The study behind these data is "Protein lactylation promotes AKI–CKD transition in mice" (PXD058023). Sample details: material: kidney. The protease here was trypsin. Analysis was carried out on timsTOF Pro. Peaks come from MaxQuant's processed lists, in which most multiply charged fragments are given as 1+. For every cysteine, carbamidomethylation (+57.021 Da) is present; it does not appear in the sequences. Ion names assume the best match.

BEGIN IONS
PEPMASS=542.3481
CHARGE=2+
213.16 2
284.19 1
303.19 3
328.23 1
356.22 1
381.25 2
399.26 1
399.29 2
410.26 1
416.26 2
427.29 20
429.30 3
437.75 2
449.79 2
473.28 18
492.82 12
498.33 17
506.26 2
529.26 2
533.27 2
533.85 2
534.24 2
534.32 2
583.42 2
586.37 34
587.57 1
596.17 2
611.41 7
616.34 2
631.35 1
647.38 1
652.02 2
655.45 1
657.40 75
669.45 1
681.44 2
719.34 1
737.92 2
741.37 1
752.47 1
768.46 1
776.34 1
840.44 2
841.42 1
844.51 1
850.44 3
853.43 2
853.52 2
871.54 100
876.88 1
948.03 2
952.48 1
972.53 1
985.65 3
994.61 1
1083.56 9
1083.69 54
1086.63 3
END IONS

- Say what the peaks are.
  416.26 y3 +LQR; 473.28 y4 +G; 586.37 y5 +I; 657.40 y6 +A; 871.54 y7 +K(hib); 492.82 y8²⁺ +L; 213.16 b2 +VL; 427.29 b3 +K(hib); 498.33 b4 +A; 611.41 b5 +I; 410.26 b3-NH3; 399.29 a3; 583.42 a5; 1083.69 precursor; 328.23 internal LK(hib); 399.26 internal LK(hib)A

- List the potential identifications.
  1. VLK(hib)AIGLQR - 90%

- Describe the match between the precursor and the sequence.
  Theory gives m/z 542.3479; the error is then +0.4 ppm.

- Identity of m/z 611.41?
  It is b5 at m/z 611.41: the first 5 residues (VLKAI), charge 1+.

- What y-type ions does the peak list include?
  y3, y4, y5, y6, y7 and y8.

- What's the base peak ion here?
  The annotation at m/z 871.54 is y7, which stands for the last 7 residues (KAIGLQR), charge 1+.